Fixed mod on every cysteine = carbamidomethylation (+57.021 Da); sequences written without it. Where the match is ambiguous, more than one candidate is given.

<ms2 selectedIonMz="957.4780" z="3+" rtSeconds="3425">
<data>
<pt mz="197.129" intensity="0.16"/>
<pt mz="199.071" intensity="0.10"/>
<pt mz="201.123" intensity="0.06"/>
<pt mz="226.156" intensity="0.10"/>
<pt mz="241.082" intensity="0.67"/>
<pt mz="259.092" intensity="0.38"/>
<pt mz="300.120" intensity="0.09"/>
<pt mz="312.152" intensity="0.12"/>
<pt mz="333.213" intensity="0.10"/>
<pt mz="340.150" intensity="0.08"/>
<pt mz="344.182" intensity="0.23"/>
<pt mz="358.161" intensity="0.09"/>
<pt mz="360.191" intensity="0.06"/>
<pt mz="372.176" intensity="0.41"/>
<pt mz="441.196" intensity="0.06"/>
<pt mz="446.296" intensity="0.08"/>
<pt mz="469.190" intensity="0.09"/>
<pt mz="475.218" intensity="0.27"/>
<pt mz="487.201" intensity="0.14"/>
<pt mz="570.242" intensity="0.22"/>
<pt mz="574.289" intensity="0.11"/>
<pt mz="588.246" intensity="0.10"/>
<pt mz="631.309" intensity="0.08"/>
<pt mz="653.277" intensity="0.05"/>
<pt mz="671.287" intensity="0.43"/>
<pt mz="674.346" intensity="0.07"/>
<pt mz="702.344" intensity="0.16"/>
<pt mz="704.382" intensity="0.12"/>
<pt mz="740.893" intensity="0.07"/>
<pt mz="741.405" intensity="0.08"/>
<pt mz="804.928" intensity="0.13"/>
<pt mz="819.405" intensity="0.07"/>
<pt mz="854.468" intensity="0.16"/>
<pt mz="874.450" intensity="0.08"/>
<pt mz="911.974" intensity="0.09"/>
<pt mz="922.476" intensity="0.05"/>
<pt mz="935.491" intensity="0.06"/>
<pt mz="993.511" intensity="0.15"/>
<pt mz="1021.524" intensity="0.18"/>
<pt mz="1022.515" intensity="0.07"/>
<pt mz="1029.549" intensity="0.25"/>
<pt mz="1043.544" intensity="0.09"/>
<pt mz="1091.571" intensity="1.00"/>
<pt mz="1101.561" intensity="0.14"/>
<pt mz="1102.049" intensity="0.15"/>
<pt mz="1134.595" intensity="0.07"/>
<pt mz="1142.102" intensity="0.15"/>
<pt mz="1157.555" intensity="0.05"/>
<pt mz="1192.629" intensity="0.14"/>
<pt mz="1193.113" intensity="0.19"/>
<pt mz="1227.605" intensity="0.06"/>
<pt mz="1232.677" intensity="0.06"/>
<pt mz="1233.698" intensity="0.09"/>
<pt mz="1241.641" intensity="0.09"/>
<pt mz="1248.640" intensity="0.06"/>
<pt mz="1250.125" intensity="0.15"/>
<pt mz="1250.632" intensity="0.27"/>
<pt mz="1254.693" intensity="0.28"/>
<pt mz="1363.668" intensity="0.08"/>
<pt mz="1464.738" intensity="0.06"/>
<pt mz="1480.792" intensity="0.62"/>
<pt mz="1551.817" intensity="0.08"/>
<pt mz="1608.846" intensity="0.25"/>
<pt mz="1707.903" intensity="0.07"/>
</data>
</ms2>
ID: [+42.0106]-SEIDTTPVYDVGAPEPKPIDEELSVK
Conf.: confident
Other possibilities: none close
PTMs: acetylation on the N-terminus; Elemental formula: C127H200N28O47; Error: +0.0 ppm; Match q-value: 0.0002; Order not fixed by the main ion series: S1-E2, P7-V8, P14-E15, P16-K17, P18-I19, S24-K26
Peak annotations: 333.213 = y_3, 446.296 = y_4, 704.382 = y_6, 819.405 = y_7, 1029.549 = y_9, 1254.693 = y_11, 1480.792 = y_13, 740.893 = y_13++, 1551.817 = y_14, 1608.846 = y_15, 804.928 = y_15++, 1707.903 = y_16, 854.468 = y_16++, 911.974 = y_17++, 993.511 = y_18++, 1091.571 = y_20++, 1142.102 = y_21++, 1192.629 = y_22++, 1250.125 = y_23++, 259.092 = b_2, 372.176 = b_3, 487.201 = b_4, 588.246 = b_5, 241.082 = b_2-H2O, 469.190 = b_4-H2O, 570.242 = b_5-H2O, 671.287 = b_6-H2O, 344.182 = a_3, 197.129 = int PV, 201.123 = int LS, 226.156 = int PK, 340.150 = int EID-H2O, 358.161 = int EID, 360.191 = int PVY, 475.218 = int PVYD, 574.289 = int PVYDV, 631.309 = int PVYDVG, 1250.632 = y_23++ 13C

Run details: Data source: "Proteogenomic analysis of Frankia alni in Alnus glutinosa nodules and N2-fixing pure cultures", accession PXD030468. Organism of origin: Frankia alni. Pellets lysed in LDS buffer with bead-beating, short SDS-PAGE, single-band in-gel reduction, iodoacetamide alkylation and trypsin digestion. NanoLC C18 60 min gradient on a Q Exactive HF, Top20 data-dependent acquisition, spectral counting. Conditions of this sample: strain: ACN14a. The enzyme used for digestion was trypsin. The mass spectrometer used for acquisition was Q Exactive HF.